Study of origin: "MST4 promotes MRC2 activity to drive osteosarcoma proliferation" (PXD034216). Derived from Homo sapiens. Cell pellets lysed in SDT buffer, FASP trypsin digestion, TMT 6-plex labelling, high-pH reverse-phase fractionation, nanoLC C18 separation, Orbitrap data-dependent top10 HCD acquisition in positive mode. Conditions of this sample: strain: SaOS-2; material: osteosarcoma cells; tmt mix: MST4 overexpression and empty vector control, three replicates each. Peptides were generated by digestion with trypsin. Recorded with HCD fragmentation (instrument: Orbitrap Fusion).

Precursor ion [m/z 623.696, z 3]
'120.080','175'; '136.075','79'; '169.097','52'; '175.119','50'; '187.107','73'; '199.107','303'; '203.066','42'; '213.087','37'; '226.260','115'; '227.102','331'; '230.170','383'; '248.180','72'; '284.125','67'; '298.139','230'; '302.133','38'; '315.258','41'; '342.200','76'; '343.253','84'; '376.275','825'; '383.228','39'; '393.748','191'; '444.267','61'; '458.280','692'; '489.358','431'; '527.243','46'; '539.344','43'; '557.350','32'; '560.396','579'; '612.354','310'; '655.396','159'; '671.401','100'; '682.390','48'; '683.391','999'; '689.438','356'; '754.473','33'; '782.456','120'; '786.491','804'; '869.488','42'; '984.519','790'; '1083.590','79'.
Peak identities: 169.097 [internal VS-H2O], 187.107 [internal VS], 199.107 [internal PE-CO], 203.066 [internal SD], 213.087 [internal DP], 227.102 [internal PE], 230.170 [tag ion], 284.125 [internal VSD-H2O], 298.139 [internal PEA], 302.133 [internal VSD], 315.258 [a_1], 343.253 [b_1], 376.275 [y_1], 393.748 [y_5²⁺], 458.280 [b_2], 489.358 [y_2], 527.243 [internal PGAVSD], 560.396 [y_3], 612.354 [b_4], 655.396 [a_5], 683.391 [b_5], 689.438 [y_4], 782.456 [b_6], 786.491 [y_5], 869.488 [b_7], 984.519 [b_8], 1083.590 [b_9]
Top hit: [TMT6plex]-LDPGAVSDVPEAIK[TMT6plex]
Conf.: secure
Modified residues: a TMT 6/10/11-plex tag on the N-terminus and a TMT 6/10/11-plex tag on K14 | Molecular formula: C78[13C]8H143N17[15N]2O26 | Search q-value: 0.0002 | Precursor neutral mass: 1868.066 Da | Order taken from the database: P3-G4